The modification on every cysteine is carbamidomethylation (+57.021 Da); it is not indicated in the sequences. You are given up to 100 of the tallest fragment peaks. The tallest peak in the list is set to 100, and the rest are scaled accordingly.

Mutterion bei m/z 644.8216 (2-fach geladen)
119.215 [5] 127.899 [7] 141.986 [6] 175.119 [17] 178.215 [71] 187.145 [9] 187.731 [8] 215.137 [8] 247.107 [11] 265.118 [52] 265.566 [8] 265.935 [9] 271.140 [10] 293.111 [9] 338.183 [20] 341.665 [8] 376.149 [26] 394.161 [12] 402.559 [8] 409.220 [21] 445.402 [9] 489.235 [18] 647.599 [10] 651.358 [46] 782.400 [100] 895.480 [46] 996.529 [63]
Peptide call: EYTLMK[+114.0429]AYR (prob. 0.99)
Formula: C57H89N15O17S
Calculated mass: 1287.6282 Da
Mass error: +0.4 ppm
Bonds covered: 7 of 8
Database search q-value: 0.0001
Protein: Claudin domain-containing protein 1 (CLDND1, Q9NY35)
Species: Homo sapiens
Observed mass: 1287.629 Da
Residues the ladder does not order: E1-Y2
Ions assigned: 175.12 y1 | 187.15 TL-28 internal | 215.14 TL internal | 265.12 a2 | 293.11 b2 | 338.18 y2 | 376.15 b3-18 | 394.16 b3 | 409.22 y3 | 489.24 b4-18 | 651.36 y4 | 782.40 y5 | 895.48 y6 | 996.53 y7

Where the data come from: The sample material stems from Homo sapiens. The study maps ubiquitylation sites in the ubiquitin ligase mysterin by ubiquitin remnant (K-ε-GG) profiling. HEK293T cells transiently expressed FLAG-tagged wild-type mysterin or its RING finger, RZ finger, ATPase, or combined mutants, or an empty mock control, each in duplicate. The sample: strain: HEK293T; material: cells; genotype: mysterin RING finger and RZ finger mutant (H4014N/H4509A) overexpression; extract: K-ε-GG ubiquitin remnant peptide enrichment. Digested with trypsin. These are HCD spectra acquired on Orbitrap Fusion Lumos.